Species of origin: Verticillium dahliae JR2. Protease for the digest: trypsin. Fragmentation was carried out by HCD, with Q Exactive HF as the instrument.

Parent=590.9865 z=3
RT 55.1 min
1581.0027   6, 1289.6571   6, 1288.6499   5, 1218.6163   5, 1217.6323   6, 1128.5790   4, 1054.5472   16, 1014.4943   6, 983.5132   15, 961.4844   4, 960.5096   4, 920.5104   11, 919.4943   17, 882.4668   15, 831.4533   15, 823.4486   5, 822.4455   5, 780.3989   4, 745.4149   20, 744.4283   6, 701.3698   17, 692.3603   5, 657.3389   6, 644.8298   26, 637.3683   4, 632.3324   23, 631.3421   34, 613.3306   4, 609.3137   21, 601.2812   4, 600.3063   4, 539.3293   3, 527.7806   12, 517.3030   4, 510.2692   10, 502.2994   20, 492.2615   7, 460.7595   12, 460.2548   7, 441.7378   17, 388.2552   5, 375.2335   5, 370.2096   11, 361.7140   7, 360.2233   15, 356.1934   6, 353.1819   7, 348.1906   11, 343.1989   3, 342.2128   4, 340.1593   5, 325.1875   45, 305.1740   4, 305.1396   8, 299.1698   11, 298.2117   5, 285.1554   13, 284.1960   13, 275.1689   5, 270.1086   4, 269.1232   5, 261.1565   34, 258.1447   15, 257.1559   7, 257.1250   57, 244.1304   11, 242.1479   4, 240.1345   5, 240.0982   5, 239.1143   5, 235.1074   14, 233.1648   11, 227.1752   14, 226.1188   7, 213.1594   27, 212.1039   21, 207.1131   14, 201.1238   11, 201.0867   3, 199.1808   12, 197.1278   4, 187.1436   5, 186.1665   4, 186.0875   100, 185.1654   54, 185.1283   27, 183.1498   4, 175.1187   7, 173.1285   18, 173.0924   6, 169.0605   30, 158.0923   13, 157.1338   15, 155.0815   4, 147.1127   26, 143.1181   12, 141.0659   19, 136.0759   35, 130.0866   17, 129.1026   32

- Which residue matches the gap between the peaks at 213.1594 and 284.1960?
  Measured gap 71.0366 versus residue mass 71.0371: a match to alanine (A).

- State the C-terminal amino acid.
  Lysine (K).

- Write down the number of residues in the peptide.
  Peptide length = 18 residues.

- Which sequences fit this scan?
  VIAVNATAAESLEAAVNK (prob. 90%)

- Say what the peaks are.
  [(129.10, "y1-H2O"), (130.09, "y1-NH3"), (147.11, "y1"), (185.17, "a2"), (186.17, "a2 13C"), (213.16, "b2"), (242.15, "int AAV"), (244.13, "y2-NH3"), (261.16, "y2"), (284.20, "b3"), (285.16, "int AVN"), (342.21, "y3-H2O"), (343.20, "y3-NH3"), (356.19, "int AVNA"), (360.22, "y3"), (502.30, "y5"), (613.33, "y6-H2O"), (631.34, "y6"), (744.43, "y7"), (831.45, "y8"), (960.51, "y9"), (1014.49, "y10-NH3")]